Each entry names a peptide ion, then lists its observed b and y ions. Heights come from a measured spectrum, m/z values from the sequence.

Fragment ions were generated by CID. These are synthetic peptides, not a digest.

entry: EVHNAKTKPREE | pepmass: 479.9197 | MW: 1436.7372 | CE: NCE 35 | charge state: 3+
n	m/z	norm. int.	Ion
1	366.1772	22	b3
2	380.2034	33	y6++
3	444.2509	11	y7++
4	530.2569	67	y4
5	536.7909	56	y9++
6	581.3280	22	b10++
7	605.3204	100	y10++
8	658.3519	22	y5
9	679.3522	22	b6
10	759.3995	44	y6

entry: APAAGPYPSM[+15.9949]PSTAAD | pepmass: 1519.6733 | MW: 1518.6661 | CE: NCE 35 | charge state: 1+
n	m/z	norm. int.	Ion
1	464.1987	2	y5
2	561.2515	14	y6
3	628.3090	9	b7
4	708.2869	4	y7
5	812.3937	13	b9
6	892.3717	79	y9
7	959.4291	68	b10
8	1055.4351	10	y10
9	1056.4819	2	b11
10	1143.5139	21	b12
11	1152.4878	36	y11
12	1209.5093	100	y12
13	1244.5616	6	b13
14	1280.5464	48	y13
15	1315.5988	34	b14
16	1351.5835	46	y14
17	1386.6359	70	b15
18	1448.6362	13	y15

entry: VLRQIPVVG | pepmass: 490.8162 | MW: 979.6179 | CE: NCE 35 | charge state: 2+
n	m/z	norm. int.	Ion
1	175.1077	9	y2
2	354.2318	2	b6++
3	369.2609	1	b3
4	371.2289	26	y4
5	403.7660	18	b7++
6	441.2820	1	y8++
7	453.3002	100	b8++
8	484.3130	2	y5
9	610.4035	29	b5
10	768.4727	2	y7
11	806.5247	32	b7

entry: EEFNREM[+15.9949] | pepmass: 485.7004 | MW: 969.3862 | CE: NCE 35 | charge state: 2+
n	m/z	norm. int.	Ion
1	166.0532	33	y1
2	259.0925	21	b2
3	295.0958	50	y2
4	356.6578	100	y5++
5	406.1609	4	b3
6	451.1969	83	y3
7	565.2399	62	y4
8	676.3049	8	b5
9	712.3083	46	y5
10	805.3475	8	b6

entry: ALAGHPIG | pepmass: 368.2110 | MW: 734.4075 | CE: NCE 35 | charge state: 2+
n	m/z	norm. int.	Ion
1	185.1284	34	b2
2	256.1656	6	b3
3	276.1505	2	y6++
4	286.1761	2	y3
5	313.1870	1	b4
6	330.6950	18	b7++
7	332.6925	8	y7++
8	450.2459	1	b5
9	480.2565	9	y5
10	551.2936	100	y6

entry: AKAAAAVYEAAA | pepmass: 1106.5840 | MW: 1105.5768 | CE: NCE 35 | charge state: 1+
n	m/z	norm. int.	Ion
1	413.2507	2	b5
2	484.2878	4	b6
3	583.3562	16	b7
4	694.3406	1	y7
5	746.4196	13	b8
6	875.4622	34	b9
7	946.4993	57	b10
8	1017.5364	100	b11
9	1035.5470	2	y11

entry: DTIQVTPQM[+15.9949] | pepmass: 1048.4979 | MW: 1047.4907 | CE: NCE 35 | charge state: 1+
n	m/z	norm. int.	Ion
1	391.1646	100	y3
2	492.2122	37	y4
3	557.2930	3	b5
4	591.2807	5	y5
5	658.3406	13	b6
6	719.3392	12	y6
7	755.3934	3	b7
8	832.4233	5	y7
9	883.4520	12	b8
10	933.4710	2	y8

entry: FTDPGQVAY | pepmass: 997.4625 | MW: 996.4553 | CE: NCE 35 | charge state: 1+
n	m/z	norm. int.	Ion
1	480.2453	3	y4
2	634.3195	58	y6
3	646.2831	19	b6
4	745.3515	100	b7
5	749.3464	14	y7
6	816.3887	86	b8